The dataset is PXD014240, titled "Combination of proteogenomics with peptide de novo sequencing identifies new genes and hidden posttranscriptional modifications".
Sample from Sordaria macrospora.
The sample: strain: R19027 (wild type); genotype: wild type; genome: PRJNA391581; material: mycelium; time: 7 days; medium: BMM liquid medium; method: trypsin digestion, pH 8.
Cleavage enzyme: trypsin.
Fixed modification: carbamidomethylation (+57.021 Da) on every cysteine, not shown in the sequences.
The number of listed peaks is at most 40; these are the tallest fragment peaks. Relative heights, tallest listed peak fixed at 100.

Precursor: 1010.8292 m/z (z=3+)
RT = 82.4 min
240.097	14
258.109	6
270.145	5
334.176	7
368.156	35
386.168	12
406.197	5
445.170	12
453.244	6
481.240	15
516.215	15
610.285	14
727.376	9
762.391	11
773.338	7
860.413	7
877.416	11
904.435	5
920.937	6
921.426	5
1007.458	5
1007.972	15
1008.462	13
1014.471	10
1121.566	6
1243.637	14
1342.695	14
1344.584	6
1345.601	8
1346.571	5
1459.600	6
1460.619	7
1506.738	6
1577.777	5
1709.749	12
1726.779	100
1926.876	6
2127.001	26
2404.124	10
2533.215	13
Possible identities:
- EQQIEYLISSLPGLDNSEHDQMQSIR, probability 90%
Modifications: none
Calculated mass: 3029.4400 Da
Precursor mass error: +8.5 ppm
Matched intensity: 62%
Backbone bonds with an ion: 11 of 25
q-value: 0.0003
From protein: Mediator of RNA polymerase II transcription subunit 21 (SMACR_01727, A0A8S9A278)
Position in protein: 75-100
Measured neutral mass: 3029.466 Da
Stretches of unproven order: E1-Q2, I4-L7, S10-L11, P12-L14, N16-E18, Q21-R26
Ions assigned:
1726.779 y15+
368.156 b3-H2O+
2127.001 y19+
481.240 b4-H2O+
240.097 b2-H2O+
610.285 b5-H2O+
386.168 b3+
1709.749 y15-NH3+
762.391 y6+
877.416 y7+
1014.471 y8+
773.338 b6-H2O+
258.109 b2+
1344.584 y11+
1926.876 y17+
1459.600 y12+
1007.458 y18++
406.197 internal-IEY
904.435 b7+